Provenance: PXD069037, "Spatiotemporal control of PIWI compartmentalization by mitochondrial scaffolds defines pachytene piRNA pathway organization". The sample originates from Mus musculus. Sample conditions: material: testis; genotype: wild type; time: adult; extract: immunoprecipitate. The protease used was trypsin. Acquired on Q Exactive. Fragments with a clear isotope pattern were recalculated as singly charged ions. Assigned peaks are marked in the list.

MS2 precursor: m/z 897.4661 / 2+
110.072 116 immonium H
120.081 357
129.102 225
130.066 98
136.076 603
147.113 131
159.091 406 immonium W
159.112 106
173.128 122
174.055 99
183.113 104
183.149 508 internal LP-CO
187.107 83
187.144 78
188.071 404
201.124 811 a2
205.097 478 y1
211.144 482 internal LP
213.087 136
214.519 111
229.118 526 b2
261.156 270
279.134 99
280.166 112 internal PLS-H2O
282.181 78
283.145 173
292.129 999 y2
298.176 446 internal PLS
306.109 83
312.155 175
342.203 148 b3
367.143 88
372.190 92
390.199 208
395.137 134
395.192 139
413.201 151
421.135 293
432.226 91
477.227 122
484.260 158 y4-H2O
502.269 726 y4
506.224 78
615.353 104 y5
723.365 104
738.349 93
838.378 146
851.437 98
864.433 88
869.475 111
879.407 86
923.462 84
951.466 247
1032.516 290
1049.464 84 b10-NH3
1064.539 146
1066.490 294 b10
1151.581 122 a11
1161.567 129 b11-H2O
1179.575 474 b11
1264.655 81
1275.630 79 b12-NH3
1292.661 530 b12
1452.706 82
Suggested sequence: DILSSNNQHGILPLSW - 0.90
Mods: none; Formula: C80H124N22O25; Theoretical neutral mass: 1792.9108 Da; Backbone bonds with an ion: 7 of 15; Termini: one end was not made by the enzyme